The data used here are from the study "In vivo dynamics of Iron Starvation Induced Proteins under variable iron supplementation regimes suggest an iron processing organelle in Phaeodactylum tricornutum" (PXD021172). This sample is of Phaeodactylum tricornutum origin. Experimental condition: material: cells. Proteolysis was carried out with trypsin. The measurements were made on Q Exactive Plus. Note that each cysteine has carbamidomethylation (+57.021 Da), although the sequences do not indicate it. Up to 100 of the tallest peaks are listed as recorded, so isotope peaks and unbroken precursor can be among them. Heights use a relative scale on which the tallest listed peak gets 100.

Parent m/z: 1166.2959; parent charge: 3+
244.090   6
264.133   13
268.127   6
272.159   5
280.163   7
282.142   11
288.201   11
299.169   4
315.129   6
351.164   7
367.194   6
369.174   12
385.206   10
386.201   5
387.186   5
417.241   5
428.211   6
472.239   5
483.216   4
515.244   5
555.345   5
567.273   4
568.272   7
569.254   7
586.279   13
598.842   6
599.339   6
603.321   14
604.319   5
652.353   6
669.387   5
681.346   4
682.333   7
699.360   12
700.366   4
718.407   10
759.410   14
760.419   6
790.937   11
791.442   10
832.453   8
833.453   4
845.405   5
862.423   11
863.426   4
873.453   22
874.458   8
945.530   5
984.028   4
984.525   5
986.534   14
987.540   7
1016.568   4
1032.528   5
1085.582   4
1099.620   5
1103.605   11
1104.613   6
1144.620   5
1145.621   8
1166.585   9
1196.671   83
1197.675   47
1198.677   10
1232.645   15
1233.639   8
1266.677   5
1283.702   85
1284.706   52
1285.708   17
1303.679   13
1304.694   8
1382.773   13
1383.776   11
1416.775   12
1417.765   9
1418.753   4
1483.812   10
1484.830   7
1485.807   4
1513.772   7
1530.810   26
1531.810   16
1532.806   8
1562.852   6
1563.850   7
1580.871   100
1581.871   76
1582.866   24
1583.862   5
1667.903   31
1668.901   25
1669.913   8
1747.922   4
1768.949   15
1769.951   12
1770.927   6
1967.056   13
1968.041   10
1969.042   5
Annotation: y2+ at 288.201 | y3+ at 417.241 | y4+ at 603.321 | y6+ at 759.410 | y7+ at 873.453 | y8+ at 986.534 | y9+ at 1099.620 | y10+ at 1196.671 | y10++ at 598.842 | y11+ at 1283.702 | y12+ at 1382.773 | y13+ at 1483.812 | y14+ at 1580.871 | y14++ at 790.937 | y15+ at 1667.903 | y16+ at 1768.949 | y18+ at 1967.056 | y18++ at 984.028 | b3+ at 272.159 | b4+ at 386.201 | b5+ at 515.244 | b6+ at 586.279 | b7+ at 699.360 | b8+ at 862.423 | b10+ at 1103.605 | b11+ at 1232.645 | b12+ at 1303.679 | b12++ at 652.353 | b13+ at 1416.775 | b14+ at 1530.810 | y11-NH3+ at 1266.677 | y14-H2O+ at 1562.852 | y14-NH3+ at 1563.850 | y19-NH3++ at 1032.528 | b4-NH3+ at 369.174 | b6-H2O+ at 568.272 | b6-NH3+ at 569.254 | b7-H2O+ at 681.346 | b7-NH3+ at 682.333 | b8-NH3+ at 845.405 | b10-H2O+ at 1085.582 | b14-NH3+ at 1513.772 | internal NE at 244.090 | internal AIN at 299.169 | internal NEA at 315.129 | internal SPTV at 385.206 | internal PTTS at 387.186 | internal AINE at 428.211 | y10++ isotope at 599.339 | b7+ isotope at 700.366 | y6+ isotope at 760.419 | y14++ isotope at 791.442 | b8+ isotope at 863.426 | y7+ isotope at 874.458 | y18++ isotope at 984.525 | y8+ isotope at 987.540 | b10+ isotope at 1104.613 | y10+ isotope at 1197.675 | y10+ 2nd isotope at 1198.677 | b11+ isotope at 1233.639 | y11+ isotope at 1284.706 | y11+ 2nd isotope at 1285.708 | y12+ isotope at 1383.776 | b14+ isotope at 1531.810 | b14+ 2nd isotope at 1532.806 | y14+ isotope at 1581.871 | y14+ 2nd isotope at 1582.866 | y14+ 3rd isotope at 1583.862 | y15+ isotope at 1668.901 | y15+ 2nd isotope at 1669.913 | y16+ isotope at 1769.951
Peptide: SAINEALYKLEALNPTTSPTVSPLLNGVWELR
Match probability: 0.99
Other contenders: -
Molecular formula: C158H254N40O49 | Cleavages seen: 25 of 31 | Protein match: Plastid lipid-associated protein/fibrillin conserved domain-containing protein (PTTT1_LOCUS11711, A0A8J9S553) | Residues: 112-143 | Measured neutral mass: 3495.866 Da | Stretches of unproven order: S1-I3, K9-L10, P15-T16, G27-V28, L31-R32